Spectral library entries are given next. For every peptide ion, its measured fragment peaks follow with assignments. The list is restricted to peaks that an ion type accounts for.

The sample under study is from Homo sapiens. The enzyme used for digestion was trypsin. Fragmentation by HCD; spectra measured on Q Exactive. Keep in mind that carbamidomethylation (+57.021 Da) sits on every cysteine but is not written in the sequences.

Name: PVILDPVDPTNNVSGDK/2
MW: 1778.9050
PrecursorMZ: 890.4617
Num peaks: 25
129.101 8 y1-H2O
169.133 56 a2
185.164 12 VI-CO internal
197.128 100 b2
199.180 21 IL-CO internal
201.122 13 LD-CO internal
213.159 11 VI internal
227.175 27 IL internal
229.117 9 LD internal
310.211 52 b3
312.154 25 DPV internal
342.202 11 ILD internal
406.192 13 y4
423.294 10 b4
526.259 8 PTNNV internal
538.325 26 b5
621.803 7 y12++
733.346 7 y7
914.425 7 y9-NH3
931.445 73 y9
1046.466 20 y10
1225.575 8 y12-NH3
1242.593 65 y12
1357.626 25 y13
1470.695 11 y14
Reliability: 0.99